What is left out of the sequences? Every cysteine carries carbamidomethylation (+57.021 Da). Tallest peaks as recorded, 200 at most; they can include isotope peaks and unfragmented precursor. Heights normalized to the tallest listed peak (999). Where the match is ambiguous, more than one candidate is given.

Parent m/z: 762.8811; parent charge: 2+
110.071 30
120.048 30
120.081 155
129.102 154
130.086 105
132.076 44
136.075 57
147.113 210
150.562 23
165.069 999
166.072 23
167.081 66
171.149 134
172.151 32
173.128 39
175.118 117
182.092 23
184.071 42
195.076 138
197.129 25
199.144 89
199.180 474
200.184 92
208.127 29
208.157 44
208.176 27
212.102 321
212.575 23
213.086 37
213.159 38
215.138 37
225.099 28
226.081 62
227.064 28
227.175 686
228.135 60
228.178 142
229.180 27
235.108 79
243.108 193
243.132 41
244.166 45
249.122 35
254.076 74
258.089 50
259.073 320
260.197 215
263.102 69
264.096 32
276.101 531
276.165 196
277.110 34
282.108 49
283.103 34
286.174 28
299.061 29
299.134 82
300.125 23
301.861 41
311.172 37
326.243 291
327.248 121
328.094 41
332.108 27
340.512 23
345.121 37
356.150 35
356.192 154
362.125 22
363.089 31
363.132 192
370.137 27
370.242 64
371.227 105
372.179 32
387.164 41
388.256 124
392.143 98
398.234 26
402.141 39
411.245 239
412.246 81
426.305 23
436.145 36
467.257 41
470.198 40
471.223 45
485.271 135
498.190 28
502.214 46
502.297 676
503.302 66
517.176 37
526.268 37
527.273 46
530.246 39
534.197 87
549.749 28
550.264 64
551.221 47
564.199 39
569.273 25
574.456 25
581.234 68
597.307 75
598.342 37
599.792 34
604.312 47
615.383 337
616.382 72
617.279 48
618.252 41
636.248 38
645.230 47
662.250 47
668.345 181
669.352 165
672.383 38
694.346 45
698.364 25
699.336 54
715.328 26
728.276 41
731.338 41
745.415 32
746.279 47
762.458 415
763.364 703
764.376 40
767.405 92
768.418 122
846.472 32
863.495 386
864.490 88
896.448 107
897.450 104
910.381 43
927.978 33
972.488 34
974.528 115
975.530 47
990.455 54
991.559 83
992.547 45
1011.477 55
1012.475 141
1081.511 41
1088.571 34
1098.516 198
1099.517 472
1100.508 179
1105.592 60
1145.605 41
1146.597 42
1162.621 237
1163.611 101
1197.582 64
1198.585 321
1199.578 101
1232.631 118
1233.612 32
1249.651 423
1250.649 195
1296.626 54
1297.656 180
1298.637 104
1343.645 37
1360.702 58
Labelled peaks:
* 147.113 = y1
* 260.197 = y2
* 388.256 = y3
* 502.297 = y4
* 615.383 = y5
* 863.495 = y7
* 991.559 = y8
* 1105.592 = y9
* 1162.621 = y10
* 1249.651 = y11
* 276.101 = b2
* 363.132 = b3
* 534.197 = b5
* 662.250 = b6
* 910.381 = b8
* 129.102 = y1-H2O
* 130.086 = y1-NH3
* 370.242 = y3-H2O
* 371.227 = y3-NH3
* 485.271 = y4-NH3
* 745.415 = y6-NH3
* 846.472 = y7-NH3
* 974.528 = y8-NH3
* 1088.571 = y9-NH3
* 1145.605 = y10-NH3
* 1232.631 = y11-NH3
* 1360.702 = y12-NH3
* 212.102 = b2-CH4SO
* 258.089 = b2-H2O
* 259.073 = b2-NH3
* 299.134 = b3-CH4SO
* 345.121 = b3-H2O
* 402.141 = b4-H2O
* 470.198 = b5-CH4SO
* 517.176 = b5-NH3
* 645.230 = b6-NH3
* 746.279 = b7-NH3
* 120.048 = a1
* 356.192 = int INQ
* 387.164 = int QSGN
* 120.081 = Imm-F
* 503.302 = y4 13C
* 616.382 = y5 13C
* 864.490 = y7 13C
* 975.530 = y8-NH3 13C
* 1250.649 = y11 13C
Best hit: M[Oxidation]QSGNQTFINQLK
Confidence in the match: near certain, 99%
Next best: -
Molecular formula: C64H105N19O22S | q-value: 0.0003 | Measured neutral mass: 1523.748 Da | Order not fixed by the main ion series: M1-Q2, T7-F8

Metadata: Proteins were subjected to digestion with trypsin. Which instrument and fragmentation? Q Exactive and HCD.